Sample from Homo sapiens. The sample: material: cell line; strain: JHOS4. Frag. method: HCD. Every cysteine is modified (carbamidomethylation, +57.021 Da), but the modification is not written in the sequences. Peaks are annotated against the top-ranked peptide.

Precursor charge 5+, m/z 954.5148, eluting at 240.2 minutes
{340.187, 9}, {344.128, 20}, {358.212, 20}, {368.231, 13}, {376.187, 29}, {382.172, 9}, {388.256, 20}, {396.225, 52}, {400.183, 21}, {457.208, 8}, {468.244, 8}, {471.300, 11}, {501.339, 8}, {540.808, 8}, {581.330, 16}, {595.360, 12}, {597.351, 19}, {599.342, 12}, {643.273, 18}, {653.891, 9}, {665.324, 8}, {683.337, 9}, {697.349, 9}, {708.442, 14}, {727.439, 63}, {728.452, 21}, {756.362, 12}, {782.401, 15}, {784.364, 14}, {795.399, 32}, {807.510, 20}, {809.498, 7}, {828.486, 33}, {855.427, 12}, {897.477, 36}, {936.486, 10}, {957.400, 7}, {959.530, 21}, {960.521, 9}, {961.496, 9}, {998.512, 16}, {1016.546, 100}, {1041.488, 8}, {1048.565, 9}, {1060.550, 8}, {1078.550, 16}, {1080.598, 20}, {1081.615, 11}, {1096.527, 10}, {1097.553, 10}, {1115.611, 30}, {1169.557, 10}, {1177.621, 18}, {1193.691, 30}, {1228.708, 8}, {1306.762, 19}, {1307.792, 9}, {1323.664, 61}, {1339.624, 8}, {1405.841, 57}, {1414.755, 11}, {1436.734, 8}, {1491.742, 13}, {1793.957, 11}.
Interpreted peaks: 784.36 [y7], 998.51 [y9 +TI], 1097.55 [y10 +V], 1323.66 [y12 +PE], 1436.73 [y13 +L], 1793.96 [y16 +PIF], 897.48 [y16++], 1177.62 [y21-H2O++]
Top candidate: (+43.01)-DNRTLYHLRLLVQDKFEVLNYTSIPIFLPEVTIGAHQTDR (confidence 0.60)